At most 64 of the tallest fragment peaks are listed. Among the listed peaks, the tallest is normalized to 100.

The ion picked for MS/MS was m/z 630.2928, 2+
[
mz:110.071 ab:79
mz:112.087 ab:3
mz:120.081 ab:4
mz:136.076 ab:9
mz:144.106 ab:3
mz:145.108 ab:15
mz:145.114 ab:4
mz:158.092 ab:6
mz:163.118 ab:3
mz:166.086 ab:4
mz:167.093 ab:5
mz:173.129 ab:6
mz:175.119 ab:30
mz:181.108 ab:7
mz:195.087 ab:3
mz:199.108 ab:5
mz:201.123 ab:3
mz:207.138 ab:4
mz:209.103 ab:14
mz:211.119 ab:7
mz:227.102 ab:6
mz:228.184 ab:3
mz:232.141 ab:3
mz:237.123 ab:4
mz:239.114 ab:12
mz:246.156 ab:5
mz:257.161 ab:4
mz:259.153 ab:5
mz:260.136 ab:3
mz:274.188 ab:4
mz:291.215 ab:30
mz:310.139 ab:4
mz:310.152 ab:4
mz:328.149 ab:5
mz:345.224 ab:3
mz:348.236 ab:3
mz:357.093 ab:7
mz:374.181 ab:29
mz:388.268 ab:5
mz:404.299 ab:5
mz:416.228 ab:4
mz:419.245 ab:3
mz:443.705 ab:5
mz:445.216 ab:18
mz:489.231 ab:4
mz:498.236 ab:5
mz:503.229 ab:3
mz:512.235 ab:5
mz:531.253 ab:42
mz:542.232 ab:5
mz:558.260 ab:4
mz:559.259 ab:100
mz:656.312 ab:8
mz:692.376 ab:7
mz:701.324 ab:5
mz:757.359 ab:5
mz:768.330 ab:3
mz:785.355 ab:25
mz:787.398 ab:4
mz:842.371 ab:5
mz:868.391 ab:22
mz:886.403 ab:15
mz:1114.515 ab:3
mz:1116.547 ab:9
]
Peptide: (+144.10)-NDANPETHAF
Est. probability: 99%
PTMs: an iTRAQ 4-plex tag on the N-terminus
Molecular formula: C51[13C]3H78N15[15N]O19
Monoisotopic mass: 1258.5700 Da
Precursor mass error: +0.8 ppm
Share of listed intensity explained: 64%
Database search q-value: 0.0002
Protein: Aconitate hydratase, mitochondrial (Aco2, Q99KI0)
What each peak is: {"b4": 559.259, "Imm-H": 110.071, "b2": 374.181, "b6": 785.355, "b7-H2O": 868.391, "b3": 445.216, "b7": 886.403, "whole tag": 145.108, "int(HA)": 209.103, "int(TH)": 239.114, "b5": 656.312, "int(HA-CO)": 181.108, "int(TH-CO)": 211.119, "int(PE)": 227.102, "int(PET)": 328.149, "y6": 701.324, "b8^2": 512.235, "b1": 259.153, "a6": 757.359, "b4-NH3": 542.232, "int(PE-CO)": 199.108, "y8^2": 443.705, "y1": 166.086, "int(PET-H2O)": 310.139, "Imm-F": 120.081, "y2": 237.123, "int(THA)": 310.152, "b8-H2O^2": 503.229, "b6-NH3": 768.330}

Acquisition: Sample source (organism): Mus musculus. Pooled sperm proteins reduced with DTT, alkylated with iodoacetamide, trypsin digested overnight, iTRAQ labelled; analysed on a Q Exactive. The sample: material: sperm; itraq mix: Cmtm4 knockout and wild type. Enzyme: trypsin. Tandem mass spectra were obtained on Q Exactive.